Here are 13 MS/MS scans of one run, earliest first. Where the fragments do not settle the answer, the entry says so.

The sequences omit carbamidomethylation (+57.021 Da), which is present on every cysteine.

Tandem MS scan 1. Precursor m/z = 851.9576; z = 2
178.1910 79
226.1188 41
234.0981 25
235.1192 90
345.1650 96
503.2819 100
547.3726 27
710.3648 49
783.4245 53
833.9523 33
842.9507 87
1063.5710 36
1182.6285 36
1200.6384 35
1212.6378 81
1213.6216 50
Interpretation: HPQKPAPHAVHPTGTK, probability 0.90
Chemical formula: C76H119N25O20 | Order not shown by the fragments: Q3-K4, P5-V10, P12-K16
Fragment annotation: 226.12 -> int. PQ; 235.12 -> b2; 345.17 -> b3-H2O; 503.28 -> y5; 783.42 -> y15²⁺; 842.95 -> parent-H2O²⁺; 1063.57 -> b10; 1182.63 -> b11-H2O; 1200.64 -> b11; 1212.64 -> y12

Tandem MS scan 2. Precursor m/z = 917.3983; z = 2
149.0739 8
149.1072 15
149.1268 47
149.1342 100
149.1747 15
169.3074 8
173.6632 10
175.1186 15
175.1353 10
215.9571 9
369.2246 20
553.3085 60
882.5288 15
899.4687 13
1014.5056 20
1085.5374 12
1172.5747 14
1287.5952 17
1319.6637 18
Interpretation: ADSDSADSACTTVPSPPR, probability 0.90
Chemical formula: C72H116N22O32S | Order not shown by the fragments: A1-A6, C10-V13, P14-S15
Fragment annotation: 175.12 -> y1; 369.22 -> y3; 553.31 -> y5; 1014.51 -> y9; 1085.54 -> y10; 1172.57 -> y11; 1287.60 -> y12

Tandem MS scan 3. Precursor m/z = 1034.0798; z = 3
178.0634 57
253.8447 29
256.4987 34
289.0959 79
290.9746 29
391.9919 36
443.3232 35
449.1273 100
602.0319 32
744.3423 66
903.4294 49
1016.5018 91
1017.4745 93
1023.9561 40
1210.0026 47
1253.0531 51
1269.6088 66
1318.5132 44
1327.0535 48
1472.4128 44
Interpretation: CQCFSGWEGDRCQCPSAAAQHCVNSK, probability 0.60; alternatively anything else, probability 0.40
Fragment annotation: 289.10 -> b2; 449.13 -> b3; 744.34 -> y6; 1269.61 -> y12; 1318.51 -> b22-H2O²⁺

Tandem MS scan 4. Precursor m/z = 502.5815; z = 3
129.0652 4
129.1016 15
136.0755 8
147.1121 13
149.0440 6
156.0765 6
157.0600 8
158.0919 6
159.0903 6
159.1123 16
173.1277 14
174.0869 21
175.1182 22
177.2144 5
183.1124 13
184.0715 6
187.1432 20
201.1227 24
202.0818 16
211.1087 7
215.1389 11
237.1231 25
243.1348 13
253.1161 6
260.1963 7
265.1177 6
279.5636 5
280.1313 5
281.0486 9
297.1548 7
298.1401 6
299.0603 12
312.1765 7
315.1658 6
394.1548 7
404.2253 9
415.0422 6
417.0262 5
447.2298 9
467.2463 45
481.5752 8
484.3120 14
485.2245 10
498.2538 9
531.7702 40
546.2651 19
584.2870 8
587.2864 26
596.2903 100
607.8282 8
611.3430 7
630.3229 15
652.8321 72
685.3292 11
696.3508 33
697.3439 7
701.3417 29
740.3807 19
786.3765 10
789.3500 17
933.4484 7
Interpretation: NSLEEFRPEASAR, probability 0.99
Chemical formula: C63H100N20O23 | Order not shown by the fragments: F6-R7, P8-E9, S11-A12
Fragment annotation: 158.09 -> y1-NH3; 173.13 -> int. SL-CO; 174.09 -> a2; 175.12 -> y1; 183.11 -> int. SL-H2O; 184.07 -> b2-H2O; 201.12 -> int. SL; 202.08 -> b2; 215.14 -> int. LE-CO; 243.13 -> int. LE; 297.15 -> b3-H2O; 298.14 -> b3-NH3; 315.17 -> b3; 404.23 -> y4; 467.25 -> y8²⁺; 531.77 -> y9²⁺; 587.29 -> b10²⁺; 596.29 -> y10²⁺; 630.32 -> y6; 652.83 -> y11²⁺; 696.35 -> y12²⁺

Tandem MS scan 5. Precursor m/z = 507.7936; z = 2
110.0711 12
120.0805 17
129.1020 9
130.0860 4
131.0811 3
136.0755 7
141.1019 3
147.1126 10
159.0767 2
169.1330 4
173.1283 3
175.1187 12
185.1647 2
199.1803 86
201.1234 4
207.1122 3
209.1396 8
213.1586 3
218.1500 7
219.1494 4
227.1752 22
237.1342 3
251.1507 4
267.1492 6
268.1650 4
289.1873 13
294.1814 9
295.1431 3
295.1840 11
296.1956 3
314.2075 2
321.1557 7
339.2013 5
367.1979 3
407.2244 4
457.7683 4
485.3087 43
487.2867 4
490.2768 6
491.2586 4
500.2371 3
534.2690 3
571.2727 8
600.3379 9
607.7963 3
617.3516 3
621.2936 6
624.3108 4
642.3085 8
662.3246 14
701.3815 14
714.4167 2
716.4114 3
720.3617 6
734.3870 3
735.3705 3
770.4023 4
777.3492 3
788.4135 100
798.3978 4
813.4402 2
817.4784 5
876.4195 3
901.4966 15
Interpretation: LLSTDPVAAK, probability 0.99
Chemical formula: C45H79N11O15 | Order not shown by the fragments: P6-V7
Fragment annotation: 129.10 -> y1-H2O; 130.09 -> y1-NH3; 147.11 -> y1; 199.18 -> a2; 201.12 -> y2-NH3; 218.15 -> y2; 227.18 -> b2; 268.17 -> int. PVA; 289.19 -> y3; 296.20 -> b3-H2O; 314.21 -> b3; 339.20 -> int. PVAA; 485.31 -> y5; 600.34 -> y6; 701.38 -> y7; 770.40 -> y8-H2O; 788.41 -> y8; 901.50 -> y9

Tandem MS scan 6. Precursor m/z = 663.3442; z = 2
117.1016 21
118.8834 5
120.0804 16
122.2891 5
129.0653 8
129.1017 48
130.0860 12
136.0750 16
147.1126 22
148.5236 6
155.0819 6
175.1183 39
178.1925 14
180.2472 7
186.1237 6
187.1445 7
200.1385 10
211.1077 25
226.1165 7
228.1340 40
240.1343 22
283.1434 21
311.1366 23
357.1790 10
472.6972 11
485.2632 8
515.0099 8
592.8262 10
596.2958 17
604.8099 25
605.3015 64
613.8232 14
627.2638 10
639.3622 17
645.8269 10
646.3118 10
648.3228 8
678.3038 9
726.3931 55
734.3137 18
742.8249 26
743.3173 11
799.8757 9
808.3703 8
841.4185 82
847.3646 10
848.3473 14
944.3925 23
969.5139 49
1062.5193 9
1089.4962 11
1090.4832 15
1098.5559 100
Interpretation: VQEKDSGFFLR, probability 0.99
Chemical formula: C60H92N16O18 | Order not shown by the fragments: V1-Q2, G7-L10
Fragment annotation: 120.08 -> Imm-F; 175.12 -> y1; 200.14 -> a2; 211.11 -> b2-NH3; 228.13 -> b2; 357.18 -> b3; 604.81 -> y10-H2O²⁺; 605.30 -> y10-NH3²⁺; 639.36 -> y5; 726.39 -> y6; 841.42 -> y7; 969.51 -> y8; 1098.56 -> y9

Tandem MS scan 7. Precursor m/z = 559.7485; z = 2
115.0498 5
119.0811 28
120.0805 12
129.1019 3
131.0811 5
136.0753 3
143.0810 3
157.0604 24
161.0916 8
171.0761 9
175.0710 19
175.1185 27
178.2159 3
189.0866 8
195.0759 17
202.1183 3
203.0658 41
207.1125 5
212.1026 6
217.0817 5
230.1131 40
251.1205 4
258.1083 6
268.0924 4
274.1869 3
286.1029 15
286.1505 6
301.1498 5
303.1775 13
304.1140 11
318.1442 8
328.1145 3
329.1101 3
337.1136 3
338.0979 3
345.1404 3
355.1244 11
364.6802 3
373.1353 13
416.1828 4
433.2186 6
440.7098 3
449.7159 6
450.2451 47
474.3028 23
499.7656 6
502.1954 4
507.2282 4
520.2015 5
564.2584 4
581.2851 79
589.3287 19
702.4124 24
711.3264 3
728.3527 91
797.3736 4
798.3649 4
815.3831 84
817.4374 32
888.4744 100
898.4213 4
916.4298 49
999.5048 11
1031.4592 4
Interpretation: SDTSFMFQR, probability 0.99
Chemical formula: C48H71N13O16S | Order not shown by the fragments: none
Fragment annotation: 120.08 -> Imm-F; 161.09 -> int. TS-CO; 171.08 -> int. TS-H2O; 175.07 -> a2; 175.12 -> y1; 189.09 -> int. TS; 203.07 -> b2; 217.08 -> int. DT; 286.10 -> b3-H2O; 286.15 -> y2-NH3; 303.18 -> y2; 304.11 -> b3; 364.68 -> y5²⁺; 373.14 -> b4-H2O; 433.22 -> y3-NH3; 449.72 -> y7-H2O²⁺; 450.25 -> y3; 507.23 -> y8-H2O²⁺; 520.20 -> b5-H2O; 564.26 -> y4-NH3; 581.29 -> y4; 711.33 -> y5-NH3; 728.35 -> y5; 797.37 -> y6-H2O; 798.36 -> y6-NH3; 815.38 -> y6; 898.42 -> y7-H2O; 916.43 -> y7; 1031.46 -> y8

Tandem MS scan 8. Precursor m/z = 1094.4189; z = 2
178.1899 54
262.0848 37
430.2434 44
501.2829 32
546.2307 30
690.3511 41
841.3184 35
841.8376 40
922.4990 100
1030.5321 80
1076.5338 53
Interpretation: TCSASPGCCGSMMGQDAPWK, probability 0.60; alternatively anything else, probability 0.40
Fragment annotation: 262.08 -> b2; 430.24 -> y3; 501.28 -> y4; 841.32 -> y15²⁺

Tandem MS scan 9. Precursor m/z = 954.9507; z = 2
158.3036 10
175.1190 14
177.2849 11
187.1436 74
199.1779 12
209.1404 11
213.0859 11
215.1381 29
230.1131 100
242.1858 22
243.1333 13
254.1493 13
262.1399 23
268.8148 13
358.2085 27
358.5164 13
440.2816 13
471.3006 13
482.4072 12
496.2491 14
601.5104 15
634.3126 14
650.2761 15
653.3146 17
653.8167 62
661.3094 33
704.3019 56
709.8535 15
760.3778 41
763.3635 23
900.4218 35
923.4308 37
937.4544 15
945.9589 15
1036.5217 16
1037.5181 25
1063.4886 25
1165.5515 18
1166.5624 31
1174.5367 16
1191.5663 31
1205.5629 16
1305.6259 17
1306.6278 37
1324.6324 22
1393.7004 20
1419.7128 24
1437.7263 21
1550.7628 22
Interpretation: TLSTDSIQYHLQMEDK, probability 0.90
Chemical formula: C81H129N21O30S | Order not shown by the fragments: T1-L2, S3-Q8, Q12-E14, D15-K16
Fragment annotation: 187.14 -> a2; 215.14 -> b2; 262.14 -> y2; 650.28 -> y5; 763.36 -> y6; 900.42 -> y7; 945.96 -> parent-H2O²⁺; 1063.49 -> y8; 1174.54 -> y9-NH3

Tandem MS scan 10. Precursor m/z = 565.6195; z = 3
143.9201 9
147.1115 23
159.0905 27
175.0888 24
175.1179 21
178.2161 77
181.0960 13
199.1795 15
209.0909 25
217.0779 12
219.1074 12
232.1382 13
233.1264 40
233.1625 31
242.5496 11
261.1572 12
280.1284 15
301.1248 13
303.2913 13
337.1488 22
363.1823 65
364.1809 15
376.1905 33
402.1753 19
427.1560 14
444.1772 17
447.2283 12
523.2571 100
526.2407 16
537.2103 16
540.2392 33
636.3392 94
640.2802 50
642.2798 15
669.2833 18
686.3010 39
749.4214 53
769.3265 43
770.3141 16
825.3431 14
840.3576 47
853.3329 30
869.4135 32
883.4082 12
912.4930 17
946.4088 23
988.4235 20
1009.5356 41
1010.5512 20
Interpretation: QNSNIEPYLIFSNR, probability 0.99
Chemical formula: C75H115N21O24 | Order not shown by the fragments: Q1-N4, I5-E6, S12-N13
Fragment annotation: 175.12 -> y1; 376.19 -> y3; 427.16 -> b4-NH3; 444.18 -> b4; 523.26 -> y4; 540.24 -> b5-NH3; 636.34 -> y5; 669.28 -> b6-NH3; 686.30 -> b6; 749.42 -> y6; 912.49 -> y7; 946.41 -> b8; 1009.54 -> y8
Probable co-eluting peptide: AMDSDWFAENYMGR/3 at m/z 564.90, with 232.14 -> y2; 526.24 -> y4; 640.28 -> y5; 769.33 -> y6; 840.36 -> y7

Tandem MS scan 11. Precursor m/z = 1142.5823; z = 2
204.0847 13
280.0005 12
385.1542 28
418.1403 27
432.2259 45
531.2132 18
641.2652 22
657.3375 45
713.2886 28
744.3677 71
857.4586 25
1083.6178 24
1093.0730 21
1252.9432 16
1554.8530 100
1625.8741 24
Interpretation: QLCEQAPSTSVLLLSPQPMGK, probability 0.90
Chemical formula: C98H166N26O32S2 | Order not shown by the fragments: Q1-Q5, P7-V11, P16-Q17, P18-K21
Fragment annotation: 385.15 -> b3-NH3; 418.14 -> int. CEQ; 432.23 -> y4; 641.27 -> b5-H2O; 657.34 -> y6; 713.29 -> b6-NH3; 744.37 -> y7; 857.46 -> y8; 1083.62 -> y10; 1554.85 -> y15; 1625.87 -> y16

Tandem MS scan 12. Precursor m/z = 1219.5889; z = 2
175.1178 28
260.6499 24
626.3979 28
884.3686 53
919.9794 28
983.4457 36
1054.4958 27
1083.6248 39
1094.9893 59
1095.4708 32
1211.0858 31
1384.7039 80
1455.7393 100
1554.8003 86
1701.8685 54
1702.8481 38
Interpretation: MTFYGHFVAGEDQESIQPLLR, probability 0.90
Chemical formula: C110H164N28O33S | Order not shown by the fragments: M1-G5, G10-D12, Q13-I16, Q17-L20
Fragment annotation: 175.12 -> y1; 626.40 -> y5; 884.37 -> b7; 919.98 -> y16²⁺; 983.45 -> b8; 1054.50 -> b9; 1083.62 -> y9; 1211.09 -> parent-NH3²⁺; 1384.70 -> y12; 1455.74 -> y13; 1554.80 -> y14; 1701.87 -> y15

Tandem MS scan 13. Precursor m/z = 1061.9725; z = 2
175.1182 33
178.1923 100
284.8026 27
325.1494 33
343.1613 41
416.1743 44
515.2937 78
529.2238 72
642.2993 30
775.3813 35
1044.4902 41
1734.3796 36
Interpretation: (ac)-ATQADLMELDM(ox)AMEPDRK, probability 0.65; alternatively (ac)-ATQADLM(ox)ELDMAMEPDRK, probability 0.25
Fragment annotation for the first candidate: 325.15 -> b3-H2O; 343.16 -> b3; 416.17 -> int. TQAD; 515.29 -> y4; 529.22 -> b5; 642.30 -> b6; 775.38 -> y6

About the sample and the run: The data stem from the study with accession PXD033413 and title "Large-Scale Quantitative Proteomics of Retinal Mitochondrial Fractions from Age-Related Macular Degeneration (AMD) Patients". The sample originates from Homo sapiens. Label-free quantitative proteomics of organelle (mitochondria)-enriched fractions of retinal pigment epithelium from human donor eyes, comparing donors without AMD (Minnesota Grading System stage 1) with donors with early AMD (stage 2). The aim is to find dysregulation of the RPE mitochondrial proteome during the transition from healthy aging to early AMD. Conditions of this sample: material: retinal pigment epithelium, organelle-enriched fraction; clinical group: early AMD (Minnesota Grading System stage 2). The protease here was trypsin. Run on Orbitrap Fusion Lumos.